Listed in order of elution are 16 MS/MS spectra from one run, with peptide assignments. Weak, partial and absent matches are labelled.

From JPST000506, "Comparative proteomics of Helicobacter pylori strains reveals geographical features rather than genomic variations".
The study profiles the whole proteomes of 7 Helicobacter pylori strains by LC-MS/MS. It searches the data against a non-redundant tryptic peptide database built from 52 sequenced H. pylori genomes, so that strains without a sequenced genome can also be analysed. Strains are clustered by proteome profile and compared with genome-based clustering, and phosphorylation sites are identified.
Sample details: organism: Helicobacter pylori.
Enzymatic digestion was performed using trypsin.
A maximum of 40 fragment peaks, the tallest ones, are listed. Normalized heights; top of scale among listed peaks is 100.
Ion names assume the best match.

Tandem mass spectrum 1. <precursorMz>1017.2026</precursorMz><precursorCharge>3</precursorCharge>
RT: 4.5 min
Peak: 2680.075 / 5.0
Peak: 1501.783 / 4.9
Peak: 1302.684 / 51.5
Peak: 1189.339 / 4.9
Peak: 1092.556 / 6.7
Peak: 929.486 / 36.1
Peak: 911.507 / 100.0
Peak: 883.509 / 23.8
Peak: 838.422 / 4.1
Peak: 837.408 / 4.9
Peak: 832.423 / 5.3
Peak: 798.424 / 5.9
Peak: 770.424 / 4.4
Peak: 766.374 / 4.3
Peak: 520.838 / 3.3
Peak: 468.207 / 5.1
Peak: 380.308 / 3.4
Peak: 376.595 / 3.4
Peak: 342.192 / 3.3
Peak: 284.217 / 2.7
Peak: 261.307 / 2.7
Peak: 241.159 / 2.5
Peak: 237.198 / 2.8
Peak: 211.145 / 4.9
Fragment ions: -
Peptide call: no peptide assigned

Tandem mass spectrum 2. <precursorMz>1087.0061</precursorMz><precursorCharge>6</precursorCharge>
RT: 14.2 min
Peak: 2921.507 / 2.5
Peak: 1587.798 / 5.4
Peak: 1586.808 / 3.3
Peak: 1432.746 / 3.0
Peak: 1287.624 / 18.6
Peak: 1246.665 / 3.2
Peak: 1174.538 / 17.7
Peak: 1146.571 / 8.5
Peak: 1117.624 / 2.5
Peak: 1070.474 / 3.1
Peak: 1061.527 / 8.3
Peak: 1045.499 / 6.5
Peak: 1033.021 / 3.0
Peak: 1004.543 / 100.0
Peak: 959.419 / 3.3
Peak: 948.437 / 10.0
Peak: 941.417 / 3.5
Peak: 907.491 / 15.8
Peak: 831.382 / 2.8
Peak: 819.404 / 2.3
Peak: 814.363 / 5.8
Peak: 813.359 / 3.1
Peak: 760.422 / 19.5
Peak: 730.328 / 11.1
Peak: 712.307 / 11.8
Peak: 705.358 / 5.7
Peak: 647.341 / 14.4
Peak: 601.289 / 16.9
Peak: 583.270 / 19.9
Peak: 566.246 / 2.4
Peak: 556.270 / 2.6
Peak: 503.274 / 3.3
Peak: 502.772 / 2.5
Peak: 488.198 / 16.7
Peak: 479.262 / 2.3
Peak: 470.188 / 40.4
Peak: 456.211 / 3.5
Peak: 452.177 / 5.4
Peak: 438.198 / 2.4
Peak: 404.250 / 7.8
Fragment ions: -
Peptide call: none found

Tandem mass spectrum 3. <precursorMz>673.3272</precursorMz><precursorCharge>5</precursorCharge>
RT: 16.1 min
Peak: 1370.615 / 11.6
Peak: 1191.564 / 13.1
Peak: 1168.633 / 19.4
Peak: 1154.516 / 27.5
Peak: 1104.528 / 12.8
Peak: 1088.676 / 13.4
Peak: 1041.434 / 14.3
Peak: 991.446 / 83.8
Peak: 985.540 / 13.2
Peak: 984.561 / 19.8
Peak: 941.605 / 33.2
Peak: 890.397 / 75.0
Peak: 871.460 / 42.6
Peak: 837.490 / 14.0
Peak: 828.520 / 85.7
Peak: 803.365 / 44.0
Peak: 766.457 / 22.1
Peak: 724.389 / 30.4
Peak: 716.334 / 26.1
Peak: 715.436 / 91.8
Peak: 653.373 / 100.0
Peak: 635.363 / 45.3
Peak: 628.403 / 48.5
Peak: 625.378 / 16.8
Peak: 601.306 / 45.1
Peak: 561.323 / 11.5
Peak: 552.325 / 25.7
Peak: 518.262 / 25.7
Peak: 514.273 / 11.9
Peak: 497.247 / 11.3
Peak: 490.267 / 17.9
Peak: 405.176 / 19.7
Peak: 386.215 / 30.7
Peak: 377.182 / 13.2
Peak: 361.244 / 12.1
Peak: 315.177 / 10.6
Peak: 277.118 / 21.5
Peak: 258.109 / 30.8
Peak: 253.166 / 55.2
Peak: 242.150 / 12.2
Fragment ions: -
Peptide call: no peptide assigned

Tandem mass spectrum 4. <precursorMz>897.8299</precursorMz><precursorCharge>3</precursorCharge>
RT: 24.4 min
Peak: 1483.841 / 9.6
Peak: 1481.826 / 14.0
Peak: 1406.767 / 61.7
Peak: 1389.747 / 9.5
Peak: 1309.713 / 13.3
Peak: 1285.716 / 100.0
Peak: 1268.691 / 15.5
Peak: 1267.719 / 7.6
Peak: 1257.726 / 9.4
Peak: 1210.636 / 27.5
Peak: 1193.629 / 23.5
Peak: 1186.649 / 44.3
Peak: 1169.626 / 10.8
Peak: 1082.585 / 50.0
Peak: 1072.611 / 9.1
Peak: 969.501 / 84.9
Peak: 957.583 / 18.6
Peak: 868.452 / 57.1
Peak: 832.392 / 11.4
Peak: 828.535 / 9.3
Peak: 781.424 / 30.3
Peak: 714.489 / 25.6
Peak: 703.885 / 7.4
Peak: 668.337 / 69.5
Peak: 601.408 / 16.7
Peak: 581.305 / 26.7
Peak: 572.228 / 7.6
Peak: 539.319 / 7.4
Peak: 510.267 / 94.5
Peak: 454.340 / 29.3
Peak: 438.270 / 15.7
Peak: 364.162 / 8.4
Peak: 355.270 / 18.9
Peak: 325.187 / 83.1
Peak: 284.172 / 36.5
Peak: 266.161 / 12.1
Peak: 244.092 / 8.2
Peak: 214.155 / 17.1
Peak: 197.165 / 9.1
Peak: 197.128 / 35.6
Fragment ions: 284.17 (y2 +HK), 510.27 (y4 +PE), 581.31 (y5 +A), 668.34 (y6 +S), 781.42 (y7 +I), 868.45 (y8 +S), 969.50 (y9 +T), 1082.59 (y10 +L), 1210.64 (y11 +Q), 1309.71 (y12 +V), 1406.77 (y13 +P), 703.89 (y13++), 355.27 (b3 +KLI), 454.34 (b4 +V), 601.41 (b5 +F), 714.49 (b6 +L), 828.54 (b7 +N), 957.58 (b8 +E), 266.16 (y2-H2O), 1389.75 (y13-NH3), 197.13 (VP internal), 244.09 (NE internal), 325.19 (PVQ internal), 364.16 (PEH internal), 438.27 (PVQL internal), 539.32 (PVQLT internal)
Peptide call: KLIVFLNENNVPVQLTSISAPEHK as its M+1 isotope
Confidence: probable, 90%
Not ruled out: none
Mods: none
Share of listed intensity explained: 75%
Order taken from the database: K1-I3, N9-V11, P21-E22, H23-K24

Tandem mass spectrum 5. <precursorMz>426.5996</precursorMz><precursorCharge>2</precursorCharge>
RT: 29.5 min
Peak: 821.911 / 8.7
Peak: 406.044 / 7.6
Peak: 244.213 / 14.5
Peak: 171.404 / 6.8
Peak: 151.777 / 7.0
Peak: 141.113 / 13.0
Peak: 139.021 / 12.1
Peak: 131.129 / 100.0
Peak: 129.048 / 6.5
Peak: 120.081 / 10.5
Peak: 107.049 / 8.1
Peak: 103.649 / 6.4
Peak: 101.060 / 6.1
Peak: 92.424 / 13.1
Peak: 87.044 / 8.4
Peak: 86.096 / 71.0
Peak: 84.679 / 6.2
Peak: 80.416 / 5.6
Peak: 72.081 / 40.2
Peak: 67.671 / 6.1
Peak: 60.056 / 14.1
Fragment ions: -
Peptide call: not identified

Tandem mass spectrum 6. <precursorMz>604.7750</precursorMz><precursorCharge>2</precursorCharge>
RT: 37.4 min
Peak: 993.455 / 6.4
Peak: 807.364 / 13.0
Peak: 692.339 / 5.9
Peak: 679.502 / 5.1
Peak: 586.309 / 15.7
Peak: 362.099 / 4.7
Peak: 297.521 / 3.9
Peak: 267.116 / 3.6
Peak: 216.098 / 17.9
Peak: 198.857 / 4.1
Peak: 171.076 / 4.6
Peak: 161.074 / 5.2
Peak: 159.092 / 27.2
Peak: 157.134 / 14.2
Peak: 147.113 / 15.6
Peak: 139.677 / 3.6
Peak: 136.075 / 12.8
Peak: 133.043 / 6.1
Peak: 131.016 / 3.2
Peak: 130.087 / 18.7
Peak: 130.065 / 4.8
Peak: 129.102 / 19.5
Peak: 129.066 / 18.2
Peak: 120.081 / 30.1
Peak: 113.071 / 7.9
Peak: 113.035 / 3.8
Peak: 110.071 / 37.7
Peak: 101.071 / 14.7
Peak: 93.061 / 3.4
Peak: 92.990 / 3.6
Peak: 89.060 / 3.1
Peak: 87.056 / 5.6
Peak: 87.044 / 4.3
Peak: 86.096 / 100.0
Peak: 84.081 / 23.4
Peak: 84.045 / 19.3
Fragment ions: 147.11 (y1 +K), 692.34 (y5), 807.36 (y6 +D), 993.46 (y7 +W), 216.10 (b2 +TN), 129.10 (y1-H2O), 130.09 (y1-NH3), 362.10 (DMD internal), 84.08 (K-NH3 immonium), 86.10 (L/I immonium), 87.06 (N immonium), 159.09 (W immonium)
Peptide call: TNWDMDWLK
Confidence: probable, 90%
Not ruled out: none
Mods: none
Share of listed intensity explained: 53%
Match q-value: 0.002
Order taken from the database: T1-N2, M5-L8

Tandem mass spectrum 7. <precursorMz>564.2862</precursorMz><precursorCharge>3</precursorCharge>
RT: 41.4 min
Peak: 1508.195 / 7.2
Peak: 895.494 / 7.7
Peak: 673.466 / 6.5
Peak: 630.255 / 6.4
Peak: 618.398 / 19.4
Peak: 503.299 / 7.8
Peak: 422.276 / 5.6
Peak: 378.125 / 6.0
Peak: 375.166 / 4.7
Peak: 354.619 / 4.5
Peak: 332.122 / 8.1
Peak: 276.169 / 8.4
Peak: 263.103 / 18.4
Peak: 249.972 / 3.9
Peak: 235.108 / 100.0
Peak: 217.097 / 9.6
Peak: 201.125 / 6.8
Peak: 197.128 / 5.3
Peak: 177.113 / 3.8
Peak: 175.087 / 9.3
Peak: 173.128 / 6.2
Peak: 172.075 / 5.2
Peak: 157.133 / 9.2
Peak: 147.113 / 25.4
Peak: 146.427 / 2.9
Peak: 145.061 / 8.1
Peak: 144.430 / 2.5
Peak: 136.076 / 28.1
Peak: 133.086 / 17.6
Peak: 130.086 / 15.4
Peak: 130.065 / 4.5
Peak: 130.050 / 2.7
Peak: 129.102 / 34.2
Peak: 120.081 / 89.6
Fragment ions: 147.11 (y1 +K), 422.28 (y3 +FK), 618.40 (y5 +PV), 895.49 (y7 +NY), 263.10 (b2 +DF), 378.13 (b3 +D), 129.10 (y1-H2O), 130.09 (y1-NH3), 235.11 (a2), 197.13 (PV internal), 276.17 (FK internal), 375.17 (NYP internal), 120.08 (F immonium), 136.08 (Y immonium)
Peptide call: DFDFSAINYPVFKK
Confidence: probable, 90%
Not ruled out: none
Mods: none
Share of listed intensity explained: 73%
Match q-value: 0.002
Order taken from the database: D1-F2, F4-I7, N8-Y9, P10-V11, F12-K13

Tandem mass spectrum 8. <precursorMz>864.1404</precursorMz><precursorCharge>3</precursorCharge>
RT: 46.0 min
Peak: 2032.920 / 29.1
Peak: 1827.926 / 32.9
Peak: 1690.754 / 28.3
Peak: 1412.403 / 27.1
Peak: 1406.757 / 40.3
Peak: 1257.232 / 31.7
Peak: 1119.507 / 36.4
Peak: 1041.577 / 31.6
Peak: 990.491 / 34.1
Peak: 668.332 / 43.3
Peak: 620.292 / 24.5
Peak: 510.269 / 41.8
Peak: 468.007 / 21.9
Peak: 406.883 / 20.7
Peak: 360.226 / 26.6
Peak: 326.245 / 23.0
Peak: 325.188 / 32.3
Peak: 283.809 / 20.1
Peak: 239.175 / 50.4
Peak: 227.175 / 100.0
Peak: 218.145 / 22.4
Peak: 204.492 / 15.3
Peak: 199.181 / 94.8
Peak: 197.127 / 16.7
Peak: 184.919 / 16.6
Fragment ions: -
Peptide call: none found

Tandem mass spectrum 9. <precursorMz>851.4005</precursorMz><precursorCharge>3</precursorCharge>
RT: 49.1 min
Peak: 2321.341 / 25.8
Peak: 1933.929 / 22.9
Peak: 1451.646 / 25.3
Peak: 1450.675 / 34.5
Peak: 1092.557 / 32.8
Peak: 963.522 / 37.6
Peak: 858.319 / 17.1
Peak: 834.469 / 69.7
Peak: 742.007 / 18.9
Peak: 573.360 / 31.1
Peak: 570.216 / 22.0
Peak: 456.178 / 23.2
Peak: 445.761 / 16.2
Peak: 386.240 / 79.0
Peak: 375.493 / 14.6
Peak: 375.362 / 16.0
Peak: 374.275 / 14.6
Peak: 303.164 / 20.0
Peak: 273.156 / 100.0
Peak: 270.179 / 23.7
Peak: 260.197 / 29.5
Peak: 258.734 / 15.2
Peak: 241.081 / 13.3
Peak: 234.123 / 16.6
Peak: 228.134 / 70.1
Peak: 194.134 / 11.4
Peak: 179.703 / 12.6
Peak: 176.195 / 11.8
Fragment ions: -
Peptide call: none found

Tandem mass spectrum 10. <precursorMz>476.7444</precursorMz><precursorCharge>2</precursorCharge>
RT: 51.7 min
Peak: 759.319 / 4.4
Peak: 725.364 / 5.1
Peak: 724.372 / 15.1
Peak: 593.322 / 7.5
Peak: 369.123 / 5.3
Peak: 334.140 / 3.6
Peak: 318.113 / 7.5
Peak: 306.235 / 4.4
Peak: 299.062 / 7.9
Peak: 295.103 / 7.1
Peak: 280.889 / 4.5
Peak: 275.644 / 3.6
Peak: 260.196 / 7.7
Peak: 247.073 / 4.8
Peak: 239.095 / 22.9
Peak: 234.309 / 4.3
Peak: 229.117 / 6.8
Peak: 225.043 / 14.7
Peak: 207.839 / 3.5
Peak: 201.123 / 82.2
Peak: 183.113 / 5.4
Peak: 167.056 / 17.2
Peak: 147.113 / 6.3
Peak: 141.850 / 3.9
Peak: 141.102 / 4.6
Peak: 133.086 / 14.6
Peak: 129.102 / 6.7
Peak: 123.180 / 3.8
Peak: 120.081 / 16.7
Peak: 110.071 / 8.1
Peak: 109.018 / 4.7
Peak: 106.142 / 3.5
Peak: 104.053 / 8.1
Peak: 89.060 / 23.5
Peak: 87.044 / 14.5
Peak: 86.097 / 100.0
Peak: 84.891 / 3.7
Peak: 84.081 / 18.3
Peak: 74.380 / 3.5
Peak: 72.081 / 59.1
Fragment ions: 147.11 (y1 +K), 260.20 (y2 +L), 593.32 (y5 +DAF), 724.37 (y6 +M), 229.12 (b2 +DL), 129.10 (y1-H2O), 201.12 (a2), 247.07 (MD internal), 318.11 (MDA internal), 334.14 (DAF internal), 84.08 (K-NH3 immonium), 86.10 (L/I immonium), 104.05 (M immonium), 120.08 (F immonium), 725.36 (y6 isotope)
Peptide call: DLMDAFLK
Confidence: probable, 85%
Not ruled out: none
Mods: none
Share of listed intensity explained: 54%
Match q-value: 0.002
Order taken from the database: D1-L2, D4-F6

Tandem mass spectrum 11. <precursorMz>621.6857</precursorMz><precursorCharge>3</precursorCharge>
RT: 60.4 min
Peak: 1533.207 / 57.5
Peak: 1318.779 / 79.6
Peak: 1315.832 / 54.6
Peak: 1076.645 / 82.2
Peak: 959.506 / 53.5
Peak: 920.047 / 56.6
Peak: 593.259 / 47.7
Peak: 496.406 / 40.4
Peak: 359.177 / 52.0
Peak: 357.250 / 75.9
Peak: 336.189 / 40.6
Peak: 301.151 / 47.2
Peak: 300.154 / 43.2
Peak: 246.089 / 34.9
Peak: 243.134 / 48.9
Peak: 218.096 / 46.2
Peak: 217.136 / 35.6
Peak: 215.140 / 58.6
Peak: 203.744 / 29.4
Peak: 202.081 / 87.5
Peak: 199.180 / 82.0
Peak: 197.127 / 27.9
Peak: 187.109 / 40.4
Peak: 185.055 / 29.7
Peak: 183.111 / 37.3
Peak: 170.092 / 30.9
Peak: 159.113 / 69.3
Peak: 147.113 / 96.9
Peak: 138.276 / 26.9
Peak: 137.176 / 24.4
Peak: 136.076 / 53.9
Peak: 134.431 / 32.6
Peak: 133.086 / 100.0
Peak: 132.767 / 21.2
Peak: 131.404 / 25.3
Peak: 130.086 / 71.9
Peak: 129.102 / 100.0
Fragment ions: 147.11 (y1 +K), 357.25 (y3 +PI), 1076.65 (y9), 1318.78 (y11 +LE), 187.11 (b2 +VS), 301.15 (b3 +N), 129.10 (y1-H2O), 130.09 (y1-NH3), 159.11 (a2), 359.18 (NML internal)
Peptide call: VSNMLLELNLHIEPIK
Confidence: probable, 90%
Not ruled out: none
Mods: none
Share of listed intensity explained: 37%
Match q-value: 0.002
Order taken from the database: V1-S2, M4-L5, L6-E7, L8-E13, P14-I15

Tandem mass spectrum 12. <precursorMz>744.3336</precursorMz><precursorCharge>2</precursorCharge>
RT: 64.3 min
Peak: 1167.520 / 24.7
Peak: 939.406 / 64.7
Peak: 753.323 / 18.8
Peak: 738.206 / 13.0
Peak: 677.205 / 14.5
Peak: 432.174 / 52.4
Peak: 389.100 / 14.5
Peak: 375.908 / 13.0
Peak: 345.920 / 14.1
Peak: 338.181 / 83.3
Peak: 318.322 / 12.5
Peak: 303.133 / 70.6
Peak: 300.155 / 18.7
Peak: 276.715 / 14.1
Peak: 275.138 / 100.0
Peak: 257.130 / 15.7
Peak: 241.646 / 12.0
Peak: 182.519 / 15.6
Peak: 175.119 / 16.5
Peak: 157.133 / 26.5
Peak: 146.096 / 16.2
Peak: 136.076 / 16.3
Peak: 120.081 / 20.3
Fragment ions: -
Peptide call: not identified

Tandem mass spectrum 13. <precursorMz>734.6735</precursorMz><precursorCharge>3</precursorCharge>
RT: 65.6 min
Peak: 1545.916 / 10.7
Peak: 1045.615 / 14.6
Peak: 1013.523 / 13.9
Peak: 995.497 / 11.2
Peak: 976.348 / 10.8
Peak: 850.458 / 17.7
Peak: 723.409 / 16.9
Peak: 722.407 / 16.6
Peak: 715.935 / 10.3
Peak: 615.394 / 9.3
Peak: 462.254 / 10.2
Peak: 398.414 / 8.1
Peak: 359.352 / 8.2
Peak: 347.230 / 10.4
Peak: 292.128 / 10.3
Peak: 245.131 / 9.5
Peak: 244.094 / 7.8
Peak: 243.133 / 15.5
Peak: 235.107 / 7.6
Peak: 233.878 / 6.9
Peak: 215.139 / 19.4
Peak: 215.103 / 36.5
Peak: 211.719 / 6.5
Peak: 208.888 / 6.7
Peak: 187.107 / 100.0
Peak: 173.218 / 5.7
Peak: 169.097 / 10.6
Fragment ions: -
Peptide call: none found

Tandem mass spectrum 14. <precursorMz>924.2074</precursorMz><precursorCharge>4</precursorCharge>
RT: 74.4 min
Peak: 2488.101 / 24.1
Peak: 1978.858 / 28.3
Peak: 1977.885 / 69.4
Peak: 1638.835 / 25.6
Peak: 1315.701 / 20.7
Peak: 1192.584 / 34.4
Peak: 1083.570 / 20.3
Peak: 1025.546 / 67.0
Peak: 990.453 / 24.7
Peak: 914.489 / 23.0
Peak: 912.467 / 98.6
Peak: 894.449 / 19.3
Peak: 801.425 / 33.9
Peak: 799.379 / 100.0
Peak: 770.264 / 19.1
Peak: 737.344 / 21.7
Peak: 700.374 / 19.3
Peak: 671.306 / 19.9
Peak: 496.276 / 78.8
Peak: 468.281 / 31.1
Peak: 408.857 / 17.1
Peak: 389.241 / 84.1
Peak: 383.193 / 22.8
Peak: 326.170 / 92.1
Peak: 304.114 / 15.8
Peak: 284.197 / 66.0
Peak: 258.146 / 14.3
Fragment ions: -
Peptide call: no reliable match

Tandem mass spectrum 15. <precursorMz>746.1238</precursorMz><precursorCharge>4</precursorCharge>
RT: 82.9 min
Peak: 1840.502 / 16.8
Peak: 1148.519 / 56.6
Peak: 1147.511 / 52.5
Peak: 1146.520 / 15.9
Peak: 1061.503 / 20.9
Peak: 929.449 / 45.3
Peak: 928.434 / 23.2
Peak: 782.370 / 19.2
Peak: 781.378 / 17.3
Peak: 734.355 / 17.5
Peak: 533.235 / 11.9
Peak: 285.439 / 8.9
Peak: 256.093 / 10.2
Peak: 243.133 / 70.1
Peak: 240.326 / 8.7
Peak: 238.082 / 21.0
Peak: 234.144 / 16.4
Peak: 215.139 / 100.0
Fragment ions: -
Peptide call: not identified

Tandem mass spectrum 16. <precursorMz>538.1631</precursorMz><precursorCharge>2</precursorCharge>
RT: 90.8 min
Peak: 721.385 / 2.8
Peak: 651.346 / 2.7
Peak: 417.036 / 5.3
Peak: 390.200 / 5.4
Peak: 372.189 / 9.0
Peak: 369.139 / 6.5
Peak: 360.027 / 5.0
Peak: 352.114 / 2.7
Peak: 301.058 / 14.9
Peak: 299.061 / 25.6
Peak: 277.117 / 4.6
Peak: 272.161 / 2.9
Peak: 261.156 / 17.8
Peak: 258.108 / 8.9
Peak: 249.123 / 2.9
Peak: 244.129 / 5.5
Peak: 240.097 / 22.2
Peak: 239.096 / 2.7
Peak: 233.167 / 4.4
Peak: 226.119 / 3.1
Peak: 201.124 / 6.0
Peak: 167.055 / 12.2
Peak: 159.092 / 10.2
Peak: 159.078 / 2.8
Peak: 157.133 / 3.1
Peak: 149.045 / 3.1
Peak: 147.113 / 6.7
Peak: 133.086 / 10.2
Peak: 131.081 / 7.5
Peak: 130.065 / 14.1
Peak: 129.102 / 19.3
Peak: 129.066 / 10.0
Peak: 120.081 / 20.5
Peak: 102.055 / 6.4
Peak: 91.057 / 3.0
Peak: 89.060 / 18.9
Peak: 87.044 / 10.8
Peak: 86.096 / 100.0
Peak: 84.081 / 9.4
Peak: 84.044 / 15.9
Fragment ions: -
Peptide call: not identified